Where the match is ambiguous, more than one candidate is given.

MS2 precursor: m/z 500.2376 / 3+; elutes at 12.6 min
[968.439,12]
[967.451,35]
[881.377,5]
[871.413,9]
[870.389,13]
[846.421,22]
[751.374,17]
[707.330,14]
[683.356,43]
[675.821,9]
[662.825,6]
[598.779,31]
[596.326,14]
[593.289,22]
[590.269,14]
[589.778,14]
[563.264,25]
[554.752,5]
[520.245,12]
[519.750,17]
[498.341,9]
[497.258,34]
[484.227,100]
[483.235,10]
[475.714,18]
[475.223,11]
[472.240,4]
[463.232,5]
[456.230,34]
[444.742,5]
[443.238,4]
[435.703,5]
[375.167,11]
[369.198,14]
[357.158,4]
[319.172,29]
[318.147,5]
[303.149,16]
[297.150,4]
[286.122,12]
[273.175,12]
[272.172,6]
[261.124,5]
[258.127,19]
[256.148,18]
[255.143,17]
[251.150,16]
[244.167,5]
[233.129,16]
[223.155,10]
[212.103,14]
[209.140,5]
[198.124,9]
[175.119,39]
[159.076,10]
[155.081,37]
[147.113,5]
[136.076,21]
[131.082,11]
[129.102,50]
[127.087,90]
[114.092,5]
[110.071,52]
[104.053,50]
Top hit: (+43.01)-MKASAPYNHHGSR
How sure: near certain
Modifications: carbamylation on the N-terminus | Formula: C62H95N23O19S | Mass error: +1.0 ppm | Source protein: Cleavage and polyadenylation specificity factor subunit 7 (CPSF7, Q8N684) | Protein positions: 311-323 | Protein's organism: Homo sapiens | Order not fixed by the main ion series: G11-S12
Fragment annotation: 104.053 Imm-M, 110.071 Imm-H, 131.082 internal AS-CO, 136.076 Imm-Y, 159.076 internal AS, 175.119 y1, 233.129 internal PY-CO, 261.124 internal PY, 286.122 b2-NH3, 297.150 y5++, 303.149 b2, 319.172 y3, 357.158 b3-NH3, 375.167 internal PYN, 435.703 y7++, 456.230 y4, 475.223 y8-H2O++, 475.714 y8-NH3++, 484.227 y8++, 519.750 y9++, 554.752 y10-NH3++, 563.264 y10++, 589.778 y11-H2O++, 590.269 y11-NH3++, 593.289 y5, 598.779 y11++, 662.825 y12++, 707.330 y6, 870.389 y7, 967.451 y8

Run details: The sample derives from Homo sapiens. Experimental condition: strain: LoVo. For these spectra the fragmentation method was HCD.